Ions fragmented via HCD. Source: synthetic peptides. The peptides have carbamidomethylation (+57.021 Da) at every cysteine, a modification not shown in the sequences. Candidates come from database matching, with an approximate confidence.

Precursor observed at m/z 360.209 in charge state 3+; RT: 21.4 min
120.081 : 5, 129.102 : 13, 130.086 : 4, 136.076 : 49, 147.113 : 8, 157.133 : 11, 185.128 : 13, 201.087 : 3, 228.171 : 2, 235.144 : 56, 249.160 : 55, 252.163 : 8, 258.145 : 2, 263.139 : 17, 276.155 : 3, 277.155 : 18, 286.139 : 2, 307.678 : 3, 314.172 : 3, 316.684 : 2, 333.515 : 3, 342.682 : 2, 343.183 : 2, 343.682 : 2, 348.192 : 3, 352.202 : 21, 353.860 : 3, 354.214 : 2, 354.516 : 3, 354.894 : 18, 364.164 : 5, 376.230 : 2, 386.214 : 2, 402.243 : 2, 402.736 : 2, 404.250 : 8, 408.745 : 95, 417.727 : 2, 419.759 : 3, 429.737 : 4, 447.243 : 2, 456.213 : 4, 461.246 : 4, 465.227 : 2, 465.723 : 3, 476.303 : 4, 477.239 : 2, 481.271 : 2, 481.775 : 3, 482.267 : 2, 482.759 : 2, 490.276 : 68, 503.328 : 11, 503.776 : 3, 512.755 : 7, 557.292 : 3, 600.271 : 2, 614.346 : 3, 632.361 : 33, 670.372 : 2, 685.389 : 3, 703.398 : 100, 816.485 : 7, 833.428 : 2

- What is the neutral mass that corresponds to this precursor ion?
  That works out to 1077.605 Da: (m/z − 1.00728) × 3.

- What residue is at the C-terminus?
  Lysine, K.

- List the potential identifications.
  VYIAEVKEK (prob. 99%)

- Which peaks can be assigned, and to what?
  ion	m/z
y1-H2O+	129.102
y1-NH3+	130.086
imm(Y)	136.076
y1+	147.113
int. IA-CO	157.133
int. IA	185.128
int. AE	201.087
int. VK	228.171
a2+	235.144
int. YI-CO	249.160
y4++	252.163
y2-H2O+	258.145
b2+	263.139
y2+	276.155
int. YI	277.155
y5-H2O++	307.678
int. IAE	314.172
y5++	316.684
int. YIA	348.192
y6++	352.202
y3+	404.250
y7++	408.745
y8-H2O++	481.271
y8++	490.276
y5-H2O+	614.346
y5+	632.361
y6-H2O+	685.389
y6+	703.398
y7+	816.485

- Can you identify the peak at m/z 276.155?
  At m/z 276.155: y2+, corresponding to the last 2 residues (EK), charge 1+.

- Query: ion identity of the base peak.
  The peak at m/z 703.398 is y6+: the last 6 residues (AEVKEK), charge 1+.

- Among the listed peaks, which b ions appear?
  b2.